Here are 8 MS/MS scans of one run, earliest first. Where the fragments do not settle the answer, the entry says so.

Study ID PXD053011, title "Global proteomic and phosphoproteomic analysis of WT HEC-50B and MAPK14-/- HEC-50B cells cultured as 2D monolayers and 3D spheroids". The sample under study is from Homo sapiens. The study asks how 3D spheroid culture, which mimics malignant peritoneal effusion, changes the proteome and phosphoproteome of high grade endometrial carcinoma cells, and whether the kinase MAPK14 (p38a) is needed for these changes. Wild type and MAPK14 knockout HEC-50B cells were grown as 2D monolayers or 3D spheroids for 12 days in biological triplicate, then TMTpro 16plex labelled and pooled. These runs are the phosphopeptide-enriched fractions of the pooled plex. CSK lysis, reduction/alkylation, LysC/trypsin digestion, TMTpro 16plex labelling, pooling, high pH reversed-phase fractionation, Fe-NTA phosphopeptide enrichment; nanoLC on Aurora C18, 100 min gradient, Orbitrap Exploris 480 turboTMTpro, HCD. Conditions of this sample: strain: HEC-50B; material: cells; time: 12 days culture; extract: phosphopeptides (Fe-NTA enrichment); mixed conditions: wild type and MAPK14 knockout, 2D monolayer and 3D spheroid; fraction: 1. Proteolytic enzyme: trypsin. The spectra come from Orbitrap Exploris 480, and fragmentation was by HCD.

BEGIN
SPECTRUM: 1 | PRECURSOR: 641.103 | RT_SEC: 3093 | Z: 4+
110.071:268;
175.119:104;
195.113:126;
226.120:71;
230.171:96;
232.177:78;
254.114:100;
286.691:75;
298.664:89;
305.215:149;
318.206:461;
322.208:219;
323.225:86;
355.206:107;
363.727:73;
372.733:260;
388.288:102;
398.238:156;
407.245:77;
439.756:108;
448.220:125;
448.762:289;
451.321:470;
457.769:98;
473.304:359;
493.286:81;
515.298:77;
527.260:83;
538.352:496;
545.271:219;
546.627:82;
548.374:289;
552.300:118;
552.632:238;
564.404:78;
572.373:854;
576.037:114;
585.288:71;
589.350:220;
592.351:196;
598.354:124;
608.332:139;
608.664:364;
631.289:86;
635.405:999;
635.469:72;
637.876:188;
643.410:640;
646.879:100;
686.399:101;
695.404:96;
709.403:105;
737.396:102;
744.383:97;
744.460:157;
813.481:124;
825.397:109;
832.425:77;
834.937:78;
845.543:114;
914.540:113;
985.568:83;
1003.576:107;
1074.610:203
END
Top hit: (tmtpro)-PAVATSTAAPPPPSS(ph)PLPSK(tmtpro)
Est. probability: 80%
Could also be: (tmtpro)-PAVATSTAAPPPPS(ph)SPLPSK(tmtpro), 20%
The fragments leave the site open.
Explained peaks for the leading candidate: internal PP (195.113); tag ion (305.215); y3++ (318.206); y1 (451.321); b2 (473.304); y2 (538.352); b3 (572.373); y9-H3PO4++ (598.354); y3 (635.405); b4 (643.410); y10-H3PO4++ (646.879); y11-H3PO4++ (695.404); b5 (744.460); b6-H2O (813.481); y5 (845.543); b8-H2O (985.568); b8 (1003.576); b9 (1074.610)

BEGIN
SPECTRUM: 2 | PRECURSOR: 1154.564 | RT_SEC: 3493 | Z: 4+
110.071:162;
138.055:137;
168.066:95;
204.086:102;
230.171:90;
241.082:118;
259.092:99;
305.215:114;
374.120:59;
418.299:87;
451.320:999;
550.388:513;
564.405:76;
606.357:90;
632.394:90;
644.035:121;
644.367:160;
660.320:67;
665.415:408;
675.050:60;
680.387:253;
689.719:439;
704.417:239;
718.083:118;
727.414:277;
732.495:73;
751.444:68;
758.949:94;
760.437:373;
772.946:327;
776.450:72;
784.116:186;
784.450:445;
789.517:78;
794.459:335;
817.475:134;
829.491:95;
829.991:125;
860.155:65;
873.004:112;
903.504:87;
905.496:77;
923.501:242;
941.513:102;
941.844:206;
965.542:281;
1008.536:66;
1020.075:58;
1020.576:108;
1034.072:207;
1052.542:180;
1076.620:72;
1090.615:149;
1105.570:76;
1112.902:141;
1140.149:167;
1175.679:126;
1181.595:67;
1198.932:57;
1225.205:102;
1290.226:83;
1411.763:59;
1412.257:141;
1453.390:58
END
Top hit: (tmtpro)-LK(tmtpro)C(cam)GSGPVHISGQHLVAVEEDAES(ph)EDEEEEDVK(tmtpro) picked at isotope +1
Est. probability: 99%
Could also be: nothing close
Intensity explained: 78%; Cleavages seen: 21 of 32; Order taken from the database: K2-G6, P7-V8, G12-Q13, E20-D21, A22-D26
Explained peaks: Imm-H (110.071); internal EE-H2O (241.082); internal EE (259.092); tag ion (305.215); internal EED (374.120); b1 (418.299); y1 (451.320); y2 (550.388); b6++ (606.357); b13+++ (644.035); b13+++ 13C (644.367); y3 (665.415); b14+++ (689.719); b8++ (704.417); b15+++ (727.414); b16+++ (760.437); b9++ (772.946); y4-H2O (776.450); b17+++ (784.116); b17+++ 13C (784.450); y4 (794.459); b10++ (829.491); b10++ 13C (829.991); b19+++ (860.155); b11++ (873.004); y5-H2O (905.496); y5 (923.501); b21+++ (941.513); b21+++ 13C (941.844); b13++ (965.542); b14++ (1034.072); y6 (1052.542); b15++ (1090.615); b16++ (1140.149); b17++ (1175.679); y7 (1181.595); b18++ (1225.205); b21++ (1411.763); b21++ 13C (1412.257)

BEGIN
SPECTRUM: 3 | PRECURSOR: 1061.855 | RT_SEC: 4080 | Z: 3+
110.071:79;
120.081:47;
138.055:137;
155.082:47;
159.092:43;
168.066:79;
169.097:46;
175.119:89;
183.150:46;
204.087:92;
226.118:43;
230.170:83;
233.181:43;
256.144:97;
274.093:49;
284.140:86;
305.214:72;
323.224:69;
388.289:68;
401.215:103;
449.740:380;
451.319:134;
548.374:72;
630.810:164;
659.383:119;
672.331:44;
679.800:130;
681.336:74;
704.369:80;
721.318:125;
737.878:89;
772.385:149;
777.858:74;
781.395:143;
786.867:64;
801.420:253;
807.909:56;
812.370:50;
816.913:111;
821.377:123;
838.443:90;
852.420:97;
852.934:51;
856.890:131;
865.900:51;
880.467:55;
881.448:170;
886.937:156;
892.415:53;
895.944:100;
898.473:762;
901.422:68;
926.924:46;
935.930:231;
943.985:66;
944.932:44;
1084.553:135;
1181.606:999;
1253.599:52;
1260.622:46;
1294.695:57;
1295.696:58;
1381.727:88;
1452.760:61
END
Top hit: (tmtpro)-RESGSGPS(ph)TDTLSAASLPWPPGSSQLGR picked at isotope +1
Est. probability: 55%
Could also be: (tmtpro)-RESGSGPST(ph)DTLSAASLPWPPGSSQLGR picked at isotope +1, 20%; (tmtpro)-RESGS(ph)GPSTDTLSAASLPWPPGSSQLGR picked at isotope +1, 15%; (tmtpro)-RES(ph)GSGPSTDTLSAASLPWPPGSSQLGR picked at isotope +1, 10%
The fragments leave the site open.
Explained peaks for the leading candidate: internal GP (155.082); Imm-W (159.092); y1 (175.119); internal PW-CO (256.144); internal PW (284.140); tag ion (305.214); y8++ (401.215); y9++ (449.740); b10-H3PO4++ (630.810); b3-H2O (659.383); b10++ (679.800); b11-H3PO4++ (681.336); y7 (704.369); b11-H2O++ (721.318); b12-H3PO4++ (737.878); b12-H2O++ (777.858); b13-H3PO4++ (781.395); b12++ (786.867); y8 (801.420); b14-H3PO4++ (816.913); b13-H2O++ (821.377); b15-H3PO4++ (852.420); b14-H2O++ (856.890); b14++ (865.900); y9-H2O (880.467); y9-NH3 (881.448); b15-H2O++ (892.415); b16-H3PO4++ (895.944); y9 (898.473); b15++ (901.422); b16-H2O++ (935.930); b16++ (944.932); y10 (1084.553); y11 (1181.606); y25++ (1253.599); b10-H3PO4 (1260.622); y12 (1294.695); y12 13C (1295.696); y13 (1381.727); y14 (1452.760)

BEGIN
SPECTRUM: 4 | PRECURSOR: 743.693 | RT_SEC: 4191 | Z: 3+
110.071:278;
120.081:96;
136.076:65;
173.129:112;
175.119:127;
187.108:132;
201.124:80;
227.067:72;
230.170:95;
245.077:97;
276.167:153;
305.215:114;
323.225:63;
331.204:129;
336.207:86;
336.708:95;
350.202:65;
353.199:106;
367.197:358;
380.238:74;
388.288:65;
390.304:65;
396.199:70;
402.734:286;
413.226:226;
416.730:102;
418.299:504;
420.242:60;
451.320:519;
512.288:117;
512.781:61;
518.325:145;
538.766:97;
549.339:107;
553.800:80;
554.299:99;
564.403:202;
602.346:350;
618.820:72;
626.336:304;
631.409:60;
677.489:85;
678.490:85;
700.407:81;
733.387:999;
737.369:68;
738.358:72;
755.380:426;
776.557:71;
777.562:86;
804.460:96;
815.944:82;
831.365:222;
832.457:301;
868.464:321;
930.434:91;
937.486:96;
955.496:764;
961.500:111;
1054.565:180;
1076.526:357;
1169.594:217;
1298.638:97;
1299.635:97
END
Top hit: (tmtpro)-LMS(ph)DVEDVSLENVHTR picked at isotope +1
Est. probability: 99%
Could also be: nothing close
Intensity explained: 62%; Cleavages seen: 13 of 15; Order taken from the database: S3-D4, N12-V13
Explained peaks: Imm-H (110.071); internal SL-CO (173.129); y1 (175.119); internal VS (187.108); internal SL (201.124); internal ED-H2O (227.067); internal ED (245.077); y2 (276.167); tag ion (305.215); a1 (390.304); y3-NH3 (396.199); y3 (413.226); b1 (418.299); b2 (549.339); y5 (626.336); b4-H3PO4 (733.387); y6-H2O (737.369); y6-NH3 (738.358); y6 (755.380); b4 (831.365); b5-H3PO4 (832.457); y7 (868.464); b5 (930.434); y8-H2O (937.486); y8 (955.496); b6-H3PO4 (961.500); y9 (1054.565); b7-H3PO4 (1076.526); y10 (1169.594); y11 (1298.638); y11 13C (1299.635)

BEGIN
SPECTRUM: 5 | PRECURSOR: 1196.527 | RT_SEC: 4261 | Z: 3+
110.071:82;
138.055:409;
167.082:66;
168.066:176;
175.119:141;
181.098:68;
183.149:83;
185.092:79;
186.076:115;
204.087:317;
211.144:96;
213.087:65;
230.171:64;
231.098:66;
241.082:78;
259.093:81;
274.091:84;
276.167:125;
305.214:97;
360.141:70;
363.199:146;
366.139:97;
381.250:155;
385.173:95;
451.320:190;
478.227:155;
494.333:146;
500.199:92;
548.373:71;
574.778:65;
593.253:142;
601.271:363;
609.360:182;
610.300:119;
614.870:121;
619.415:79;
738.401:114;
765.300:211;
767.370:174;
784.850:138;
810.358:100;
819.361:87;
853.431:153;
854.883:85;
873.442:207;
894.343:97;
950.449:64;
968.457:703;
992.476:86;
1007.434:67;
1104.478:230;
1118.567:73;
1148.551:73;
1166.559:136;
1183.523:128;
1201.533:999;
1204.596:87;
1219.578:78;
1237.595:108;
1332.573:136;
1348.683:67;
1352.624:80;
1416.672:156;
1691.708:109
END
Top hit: (tmtpro)-TC(cam)NSPQNS(ph)TDS(ph)VSDIVPDSPFPGALGSDTR picked at isotope +2
Est. probability: 30%
Could also be: (tmtpro)-TC(cam)NSPQNS(ph)TDSVS(ph)DIVPDSPFPGALGSDTR picked at isotope +2, 25%; (tmtpro)-TC(cam)NSPQNS(ph)T(ph)DSVSDIVPDSPFPGALGSDTR picked at isotope +2, 15%; (tmtpro)-TC(cam)NSPQNST(ph)DS(ph)VSDIVPDSPFPGALGSDTR picked at isotope +2, 5%
The fragments leave the site open.
Explained peaks for the leading candidate: y1 (175.119); y2 (276.167); tag ion (305.214); y4 (478.227); b4 (767.370); y9 (873.442); b6 (992.476); y12 (1204.596); y14 (1416.672)

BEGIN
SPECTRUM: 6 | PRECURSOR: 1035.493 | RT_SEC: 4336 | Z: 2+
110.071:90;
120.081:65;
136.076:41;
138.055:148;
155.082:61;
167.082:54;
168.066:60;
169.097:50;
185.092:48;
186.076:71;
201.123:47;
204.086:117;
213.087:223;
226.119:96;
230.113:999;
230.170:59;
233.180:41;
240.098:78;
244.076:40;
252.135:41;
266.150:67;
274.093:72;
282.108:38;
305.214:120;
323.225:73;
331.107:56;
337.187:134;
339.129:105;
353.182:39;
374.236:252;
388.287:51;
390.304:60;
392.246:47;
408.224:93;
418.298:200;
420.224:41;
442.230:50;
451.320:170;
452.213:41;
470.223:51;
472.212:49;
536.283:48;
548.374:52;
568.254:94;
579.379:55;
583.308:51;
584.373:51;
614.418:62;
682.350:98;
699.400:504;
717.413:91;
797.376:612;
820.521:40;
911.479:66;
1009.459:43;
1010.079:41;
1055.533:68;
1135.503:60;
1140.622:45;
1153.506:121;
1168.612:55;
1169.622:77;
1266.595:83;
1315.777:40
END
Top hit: (tmtpro)-S(ph)PLDPDSGLLSC(cam)TLPN
Est. probability: 90%
Could also be: nothing close
Intensity explained: 50%; Cleavages seen: 7 of 15; Order taken from the database: P2-L3, P5-D6, S7-G8, L10-L14, P15-N16
Explained peaks: internal LS (201.123); y2-NH3 (213.087); y2 (230.113); tag ion (305.214); internal PDSGL (470.223); b1 (472.212); internal PDSGLL (583.308); b3-H3PO4 (584.373); b3 (682.350); b4-H3PO4 (699.400); b4 (797.376); b6-H3PO4 (911.479); b6 (1009.459); b8-H3PO4 (1055.533); b8-H2O (1135.503); b8 (1153.506); b9-H3PO4 (1168.612); b9-H3PO4 13C (1169.622); b9 (1266.595)

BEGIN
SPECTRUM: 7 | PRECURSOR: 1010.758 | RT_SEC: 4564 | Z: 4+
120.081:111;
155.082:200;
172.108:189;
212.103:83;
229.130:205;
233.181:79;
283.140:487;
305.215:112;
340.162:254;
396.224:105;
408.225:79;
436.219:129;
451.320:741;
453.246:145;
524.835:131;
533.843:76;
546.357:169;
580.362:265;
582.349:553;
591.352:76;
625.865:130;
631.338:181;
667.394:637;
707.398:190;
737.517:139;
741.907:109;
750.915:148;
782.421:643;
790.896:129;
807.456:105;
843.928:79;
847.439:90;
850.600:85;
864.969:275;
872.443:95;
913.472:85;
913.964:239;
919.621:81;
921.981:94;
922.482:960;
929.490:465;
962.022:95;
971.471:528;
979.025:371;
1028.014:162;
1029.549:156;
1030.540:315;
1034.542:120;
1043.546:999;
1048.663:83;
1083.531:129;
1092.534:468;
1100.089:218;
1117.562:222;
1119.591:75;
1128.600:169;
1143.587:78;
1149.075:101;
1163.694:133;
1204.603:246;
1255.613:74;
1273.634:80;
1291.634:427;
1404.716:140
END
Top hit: (tmtpro)-K(tmtpro)ISEN(deam)S(ph)YSLDDLEIGPGQLSSSTFDSEK(tmtpro)
Est. probability: 90%
Could also be: nothing close
Intensity explained: 86%; Cleavages seen: 20 of 27; Order taken from the database: S3-E4, S6-D10, P16-Q18
Explained peaks: Imm-F (120.081); internal GP (155.082); internal GPG (212.103); internal PGQ (283.140); tag ion (305.215); internal GPGQ (340.162); internal PGQL (396.224); y1 (451.320); b4-H2O++ (524.835); b4++ (533.843); y2 (580.362); b5-H2O++ (582.349); b5++ (591.352); b6-H3PO4++ (625.865); y3 (667.394); b7-H3PO4++ (707.398); b1 (737.517); b8-H3PO4++ (750.915); y4 (782.421); b8-H2O++ (790.896); b9-H3PO4++ (807.456); y13++ (843.928); b9-H2O++ (847.439); b2 (850.600); b10-H3PO4++ (864.969); y14++ (872.443); b10++ (913.964); b3-H2O (919.621); b11-H3PO4++ (922.482); y5 (929.490); b11++ (971.471); b12-H3PO4++ (979.025); b12++ (1028.014); y6 (1030.540); b13-H3PO4++ (1043.546); b4-H2O (1048.663); b13-H2O++ (1083.531); b13++ (1092.534); b14-H3PO4++ (1100.089); y7 (1117.562); b15-H3PO4++ (1128.600); b14++ (1149.075); b5-H2O (1163.694); y8 (1204.603); y9-H2O (1273.634); y9 (1291.634); y10 (1404.716)

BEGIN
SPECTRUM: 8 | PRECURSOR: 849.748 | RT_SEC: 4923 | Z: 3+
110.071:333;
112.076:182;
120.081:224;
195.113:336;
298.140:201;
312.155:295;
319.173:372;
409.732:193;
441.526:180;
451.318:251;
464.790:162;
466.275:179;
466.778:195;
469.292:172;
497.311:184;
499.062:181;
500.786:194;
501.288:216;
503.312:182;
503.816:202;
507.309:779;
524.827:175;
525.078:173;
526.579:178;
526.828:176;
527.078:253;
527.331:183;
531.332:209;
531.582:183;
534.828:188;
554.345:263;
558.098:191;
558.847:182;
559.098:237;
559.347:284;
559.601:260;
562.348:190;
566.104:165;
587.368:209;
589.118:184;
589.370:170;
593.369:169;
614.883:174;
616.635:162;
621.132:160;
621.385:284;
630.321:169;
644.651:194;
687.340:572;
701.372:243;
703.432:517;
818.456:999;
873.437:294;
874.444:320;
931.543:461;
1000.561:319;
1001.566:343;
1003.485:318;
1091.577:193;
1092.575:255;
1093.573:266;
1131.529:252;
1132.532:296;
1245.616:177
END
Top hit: (tmtpro)-TTPVDLC(cam)LLEESVGS(ph)LEGSR picked at isotope +1
Est. probability: 90%
Could also be: nothing close
Intensity explained: 37%; Cleavages seen: 6 of 19; Order taken from the database: T1-T2, P3-V4, L8-E17, G18-R20
Explained peaks: internal PVD (312.155); y3 (319.173); b2 (507.309); y6-H3PO4 (630.321); y7-H3PO4 (687.340); b4 (703.432); b5 (818.456); y9-H3PO4 (873.437); y9-H3PO4 13C (874.444); b6 (931.543); b7 (1091.577); b7 13C (1092.575); b7 13C2 (1093.573); y11-H3PO4 (1131.529); y11-H3PO4 13C (1132.532)